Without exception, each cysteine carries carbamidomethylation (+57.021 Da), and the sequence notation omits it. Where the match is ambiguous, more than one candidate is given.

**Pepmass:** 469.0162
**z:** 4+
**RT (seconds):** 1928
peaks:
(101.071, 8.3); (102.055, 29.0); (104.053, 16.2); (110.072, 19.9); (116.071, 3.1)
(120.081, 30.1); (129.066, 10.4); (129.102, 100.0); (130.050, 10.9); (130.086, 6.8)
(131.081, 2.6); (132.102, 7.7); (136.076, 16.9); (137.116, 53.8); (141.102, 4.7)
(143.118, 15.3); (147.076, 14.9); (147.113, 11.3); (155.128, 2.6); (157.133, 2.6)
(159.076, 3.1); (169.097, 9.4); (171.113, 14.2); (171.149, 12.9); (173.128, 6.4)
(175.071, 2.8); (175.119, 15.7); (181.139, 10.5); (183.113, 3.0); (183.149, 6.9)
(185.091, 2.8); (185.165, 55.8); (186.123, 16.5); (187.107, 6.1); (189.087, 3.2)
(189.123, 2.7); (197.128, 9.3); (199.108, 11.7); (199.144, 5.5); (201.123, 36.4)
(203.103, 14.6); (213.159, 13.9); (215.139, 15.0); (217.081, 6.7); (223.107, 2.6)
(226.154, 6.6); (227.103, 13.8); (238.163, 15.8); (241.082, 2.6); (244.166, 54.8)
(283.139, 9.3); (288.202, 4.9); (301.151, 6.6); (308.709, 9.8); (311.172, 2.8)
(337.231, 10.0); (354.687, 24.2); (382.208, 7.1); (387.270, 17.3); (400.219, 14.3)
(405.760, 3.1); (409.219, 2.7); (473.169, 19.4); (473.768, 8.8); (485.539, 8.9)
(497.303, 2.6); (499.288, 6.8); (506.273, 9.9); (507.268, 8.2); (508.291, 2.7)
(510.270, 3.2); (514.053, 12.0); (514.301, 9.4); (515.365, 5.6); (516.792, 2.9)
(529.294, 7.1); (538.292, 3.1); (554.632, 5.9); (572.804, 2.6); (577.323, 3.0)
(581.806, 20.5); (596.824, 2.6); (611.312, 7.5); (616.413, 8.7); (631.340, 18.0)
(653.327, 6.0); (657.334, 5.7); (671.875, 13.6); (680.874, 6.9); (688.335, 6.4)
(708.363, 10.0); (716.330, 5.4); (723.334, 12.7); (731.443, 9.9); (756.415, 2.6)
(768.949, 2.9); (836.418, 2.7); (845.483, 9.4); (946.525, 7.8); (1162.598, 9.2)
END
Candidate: IVDGKVVSETNDTKVLR (prob. 99%)
Modifications: none | Precursor error: +2.2 ppm | Intensity explained: 26% | Neutral mass: 1872.036 Da
Peak assignments: 175.119 = y1, 288.202 = y2, 387.270 = y3, 515.365 = y4, 616.413 = y5, 308.709 = y5^2, 731.443 = y6, 845.483 = y7, 946.525 = y8, 473.768 = y8^2, 538.292 = y9^2, 1162.598 = y10, 581.806 = y10^2, 631.340 = y11^2, 680.874 = y12^2, 213.159 = b2, 572.804 = y10-H2O^2, 671.875 = y12-H2O^2, 506.273 = b10-NH3^2, 185.165 = a2, 301.151 = int. DGK, 400.219 = int. VDGK, 102.055 = imm. E

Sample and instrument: Material from Homo sapiens was analysed. The study combines limited proteolysis with SILAC to find proteins whose conformation differs between the non-tumorigenic breast epithelial cell line MCF-10A and the breast cancer cell line MCF-7. Lysates from the two labelled cell lines were mixed and digested either with proteinase K then trypsin, or with trypsin alone. MCF-7 versus MCF-7 mixes served as a null control. Digestion of the proteins employed trypsin. Dissociation method: HCD.